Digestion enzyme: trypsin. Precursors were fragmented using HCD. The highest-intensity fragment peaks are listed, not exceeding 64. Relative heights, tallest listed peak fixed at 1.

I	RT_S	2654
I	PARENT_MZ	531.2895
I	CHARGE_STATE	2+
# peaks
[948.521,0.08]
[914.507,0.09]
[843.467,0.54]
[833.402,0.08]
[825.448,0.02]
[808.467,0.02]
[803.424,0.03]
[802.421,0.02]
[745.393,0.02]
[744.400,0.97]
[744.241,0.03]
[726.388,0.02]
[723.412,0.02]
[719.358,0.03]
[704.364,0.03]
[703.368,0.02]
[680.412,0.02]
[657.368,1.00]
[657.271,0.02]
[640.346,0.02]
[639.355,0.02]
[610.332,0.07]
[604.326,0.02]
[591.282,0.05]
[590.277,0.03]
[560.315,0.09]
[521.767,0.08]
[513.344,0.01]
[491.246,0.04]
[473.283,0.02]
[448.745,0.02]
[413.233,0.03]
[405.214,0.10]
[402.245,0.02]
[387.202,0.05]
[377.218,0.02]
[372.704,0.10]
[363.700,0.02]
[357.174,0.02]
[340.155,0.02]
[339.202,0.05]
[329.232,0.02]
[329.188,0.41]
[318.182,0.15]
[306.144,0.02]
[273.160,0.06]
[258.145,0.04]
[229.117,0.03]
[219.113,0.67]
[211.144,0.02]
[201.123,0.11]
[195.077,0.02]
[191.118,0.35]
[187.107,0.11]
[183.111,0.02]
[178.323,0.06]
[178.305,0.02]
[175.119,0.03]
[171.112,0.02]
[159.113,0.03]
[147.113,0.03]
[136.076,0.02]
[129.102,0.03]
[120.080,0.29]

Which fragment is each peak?
175.119 (y1); 402.245 (y3); 473.283 (y4); 560.315 (y5); 657.368 (y6); 329.188 (y6^2); 744.400 (y7); 372.704 (y7^2); 843.467 (y8); 914.507 (y9); 219.113 (b2); 318.182 (b3); 405.214 (b4); 639.355 (y6-H2O); 640.346 (y6-NH3); 726.388 (y7-H2O); 363.700 (y7-H2O^2); 413.233 (y8-H2O^2); 387.202 (b4-H2O); 191.118 (a2); 377.218 (a4); 159.113 (int(VS-CO)); 171.112 (int(AV)); 187.107 (int(VS)); 258.145 (int(AVS)); 120.080 (imm F)

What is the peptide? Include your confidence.
FAVSPSANLR (0.99)

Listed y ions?
y1, y3, y4, y5, y6, y7, y8 and y9.

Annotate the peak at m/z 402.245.
At m/z 402.245 the ion is y3, which denotes the last 3 residues (NLR), charge 1+.

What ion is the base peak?
The peak at m/z 657.368 is the ion y6, which here means the last 6 residues (PSANLR), charge 1+.

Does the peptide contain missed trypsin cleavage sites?
There are none.